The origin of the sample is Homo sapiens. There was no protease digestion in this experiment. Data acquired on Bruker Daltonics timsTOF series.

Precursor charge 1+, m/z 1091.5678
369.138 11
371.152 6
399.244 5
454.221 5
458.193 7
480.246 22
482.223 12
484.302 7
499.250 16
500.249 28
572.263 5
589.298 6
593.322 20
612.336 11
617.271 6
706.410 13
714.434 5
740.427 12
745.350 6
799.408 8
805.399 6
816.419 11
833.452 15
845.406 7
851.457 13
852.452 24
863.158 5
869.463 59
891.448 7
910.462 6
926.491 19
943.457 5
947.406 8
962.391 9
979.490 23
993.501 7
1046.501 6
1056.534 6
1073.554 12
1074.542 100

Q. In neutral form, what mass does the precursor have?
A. It comes to 1090.561 Da, via (m/z − 1.00728) × 1.

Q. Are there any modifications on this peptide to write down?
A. None.

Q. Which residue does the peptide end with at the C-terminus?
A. F, that is, phenylalanine.

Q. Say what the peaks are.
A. 480.246 -> y4+, 482.223 -> b4-NH3+, 499.250 -> b4+, 593.322 -> y5+, 612.336 -> b5+, 706.410 -> y6+, 740.427 -> b6+, 851.457 -> b7-H2O+, 852.452 -> b7-NH3+, 869.463 -> b7+, 926.491 -> b8+, 1073.554 -> precursor-H2O+, 1074.542 -> precursor-NH3+

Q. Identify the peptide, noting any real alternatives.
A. {"QEQLLKEGF": 0.99}

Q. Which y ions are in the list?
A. y4, y5 and y6.

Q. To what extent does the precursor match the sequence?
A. Error -4.9 ppm vs. calculated m/z 1091.5732.

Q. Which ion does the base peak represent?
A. The ion precursor-NH3+ accounts for m/z 1074.542: the whole peptide after loss of ammonia.